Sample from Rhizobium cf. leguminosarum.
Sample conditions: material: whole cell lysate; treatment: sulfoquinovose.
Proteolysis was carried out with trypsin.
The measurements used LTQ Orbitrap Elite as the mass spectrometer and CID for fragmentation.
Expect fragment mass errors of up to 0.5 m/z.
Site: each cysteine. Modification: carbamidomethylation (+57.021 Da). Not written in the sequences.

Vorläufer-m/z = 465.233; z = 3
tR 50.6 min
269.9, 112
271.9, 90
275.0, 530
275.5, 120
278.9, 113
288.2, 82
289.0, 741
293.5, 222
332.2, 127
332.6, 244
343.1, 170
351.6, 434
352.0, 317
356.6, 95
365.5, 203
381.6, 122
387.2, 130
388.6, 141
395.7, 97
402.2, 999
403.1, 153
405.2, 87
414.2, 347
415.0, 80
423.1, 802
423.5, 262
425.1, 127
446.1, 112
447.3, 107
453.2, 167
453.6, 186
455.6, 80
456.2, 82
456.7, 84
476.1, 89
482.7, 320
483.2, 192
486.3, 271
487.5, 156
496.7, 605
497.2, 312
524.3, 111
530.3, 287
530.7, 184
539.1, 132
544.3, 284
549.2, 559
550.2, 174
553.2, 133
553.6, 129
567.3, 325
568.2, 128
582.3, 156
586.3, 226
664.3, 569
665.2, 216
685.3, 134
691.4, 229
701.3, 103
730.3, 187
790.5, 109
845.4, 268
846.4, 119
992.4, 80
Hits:
1. STHGAIYDFINR (90%)
PTMs: none | Formula: C62H92N18O19 | Intensity explained: 45% | Backbone bonds with an ion: 5 of 11 | Observed mass: 1392.677 Da
Peak identities:
289.0 y2
402.2 y3
549.2 y4
664.3 y5
414.2 y6^2
567.3 b6
730.3 b7
365.5 b7^2
845.4 b8
423.1 b8^2
992.4 b9
496.7 b9^2
553.2 b10^2
403.1 y3 iso1
550.2 y4 iso1
568.2 b6 iso1
665.2 y5 iso1
846.4 b8 iso1